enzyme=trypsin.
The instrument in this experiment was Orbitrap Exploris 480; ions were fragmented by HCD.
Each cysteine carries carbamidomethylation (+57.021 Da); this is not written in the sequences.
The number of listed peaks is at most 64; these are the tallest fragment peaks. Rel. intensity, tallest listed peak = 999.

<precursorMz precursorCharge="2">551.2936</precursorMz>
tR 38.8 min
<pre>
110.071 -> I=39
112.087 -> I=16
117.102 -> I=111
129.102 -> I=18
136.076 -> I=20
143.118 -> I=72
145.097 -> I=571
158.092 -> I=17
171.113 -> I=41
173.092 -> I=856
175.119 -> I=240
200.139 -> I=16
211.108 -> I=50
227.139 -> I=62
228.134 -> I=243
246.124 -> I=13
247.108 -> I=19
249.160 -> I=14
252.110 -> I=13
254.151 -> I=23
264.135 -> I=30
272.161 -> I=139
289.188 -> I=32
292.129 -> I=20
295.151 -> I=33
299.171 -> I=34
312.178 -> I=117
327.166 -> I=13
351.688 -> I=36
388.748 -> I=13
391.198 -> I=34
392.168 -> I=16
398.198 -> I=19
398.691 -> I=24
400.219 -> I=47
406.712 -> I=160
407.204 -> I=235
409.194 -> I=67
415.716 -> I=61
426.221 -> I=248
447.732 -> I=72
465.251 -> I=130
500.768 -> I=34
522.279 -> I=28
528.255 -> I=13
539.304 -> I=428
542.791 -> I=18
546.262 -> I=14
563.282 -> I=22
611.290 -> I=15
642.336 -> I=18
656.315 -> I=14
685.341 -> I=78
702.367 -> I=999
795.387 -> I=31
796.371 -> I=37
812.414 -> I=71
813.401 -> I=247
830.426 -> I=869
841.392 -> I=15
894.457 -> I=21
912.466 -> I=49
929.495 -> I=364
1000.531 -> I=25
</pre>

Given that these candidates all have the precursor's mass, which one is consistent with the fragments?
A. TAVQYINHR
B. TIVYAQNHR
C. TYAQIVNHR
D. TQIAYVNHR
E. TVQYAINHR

The answer is TAVQYINHR, option A. b and y ion matches: 16 for A, 5 for B, 5 for C, 5 for D and 7 for E.

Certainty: confident
Interpreted peaks: H immonium = 110.07, R-17 immonium = 112.09, Y immonium = 136.08, int(AV-28) = 143.12, a(2) = 145.10, y(1)-17 = 158.09, int(AV) = 171.11, b(2) = 173.09, y(1) = 175.12, int(VQ-28) = 200.14, int(VQ) = 228.13, int(NH) = 252.11, b(3)-18 = 254.15, int(QY-28) = 264.14, b(3) = 272.16, int(QY) = 292.13, y(2)-17 = 295.15, int(AVQ) = 299.17, y(2) = 312.18, y(5)^2 = 351.69, int(VQY) = 391.20, b(4) = 400.22, y(6)-17^2 = 407.20, y(3)-17 = 409.19, y(6)^2 = 415.72, y(3) = 426.22, y(7)^2 = 465.25, y(8)^2 = 500.77, y(4)-17 = 522.28, int(YINH) = 528.26, y(4) = 539.30, b(5) = 563.28, y(5)-17 = 685.34, y(5) = 702.37, y(6)-17 = 813.40, y(6) = 830.43, y(7)-17 = 912.47, y(7) = 929.50, y(8) = 1000.53